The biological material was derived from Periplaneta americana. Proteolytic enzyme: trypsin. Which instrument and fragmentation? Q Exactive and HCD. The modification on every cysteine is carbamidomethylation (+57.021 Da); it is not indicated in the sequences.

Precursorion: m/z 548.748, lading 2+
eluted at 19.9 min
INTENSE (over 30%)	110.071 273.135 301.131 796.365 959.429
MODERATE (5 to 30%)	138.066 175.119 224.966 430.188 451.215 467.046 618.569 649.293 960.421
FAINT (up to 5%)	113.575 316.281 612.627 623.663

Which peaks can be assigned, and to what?
110.071  imm. H
175.119  y1
273.135  a2
301.131  b2
430.188  b3-H2O
649.293  y5
796.365  y6
959.429  y7

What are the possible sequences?
HYFVEMDR
Confidence: very strong, 98%

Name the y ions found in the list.
y1, y5, y6 and y7.